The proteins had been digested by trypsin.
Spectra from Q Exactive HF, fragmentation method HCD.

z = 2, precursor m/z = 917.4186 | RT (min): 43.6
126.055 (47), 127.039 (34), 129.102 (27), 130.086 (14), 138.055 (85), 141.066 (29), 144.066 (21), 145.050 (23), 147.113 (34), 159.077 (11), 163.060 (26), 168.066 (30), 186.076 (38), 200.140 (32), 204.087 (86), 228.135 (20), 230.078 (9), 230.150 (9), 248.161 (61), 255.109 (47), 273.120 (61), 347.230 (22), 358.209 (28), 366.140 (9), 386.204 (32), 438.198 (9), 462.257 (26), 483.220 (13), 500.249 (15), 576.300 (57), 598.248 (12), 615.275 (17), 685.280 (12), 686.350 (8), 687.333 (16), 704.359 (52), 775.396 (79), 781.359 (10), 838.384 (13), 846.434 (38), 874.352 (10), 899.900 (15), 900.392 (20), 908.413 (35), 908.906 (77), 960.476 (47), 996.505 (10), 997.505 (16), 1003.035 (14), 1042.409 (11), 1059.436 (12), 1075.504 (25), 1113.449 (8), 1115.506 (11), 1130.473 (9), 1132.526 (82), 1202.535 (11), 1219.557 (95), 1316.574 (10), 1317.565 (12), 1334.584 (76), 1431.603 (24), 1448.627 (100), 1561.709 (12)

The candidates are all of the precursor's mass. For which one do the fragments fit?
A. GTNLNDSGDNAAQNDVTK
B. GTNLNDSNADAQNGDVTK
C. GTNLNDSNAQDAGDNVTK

A, that is, GTNLNDSGDNAAQNDVTK.

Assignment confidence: 99%
Ion assignments: 129.102 = y1-H2O | 130.086 = y1-NH3 | 141.066 = b2-H2O | 147.113 = y1 | 159.077 = b2 | 200.140 = int. NL-CO | 228.135 = int. NL | 230.078 = int. ND | 230.150 = y2-H2O | 248.161 = y2 | 255.109 = b3-H2O | 273.120 = b3 | 347.230 = y3 | 358.209 = a4 | 386.204 = b4 | 462.257 = y4 | 483.220 = b5-NH3 | 500.249 = b5 | 576.300 = y5 | 598.248 = b6-NH3 | 615.275 = b6 | 685.280 = b7-NH3 | 686.350 = y6-H2O | 687.333 = y6-NH3 | 704.359 = y6 | 775.396 = y7 | 781.359 = y15++ | 838.384 = y16++ | 846.434 = y8 | 874.352 = b9 | 908.413 = precursor-H2O++ | 908.906 = precursor-NH3++ | 960.476 = y9 | 1042.409 = b11-NH3 | 1059.436 = b11 | 1075.504 = y10 | 1113.449 = b12-NH3 | 1115.506 = y11-NH3 | 1130.473 = b12 | 1132.526 = y11 | 1202.535 = y12-NH3 | 1219.557 = y12 | 1316.574 = y13-H2O | 1317.565 = y13-NH3 | 1334.584 = y13 | 1431.603 = y14-NH3 | 1448.627 = y14 | 1561.709 = y15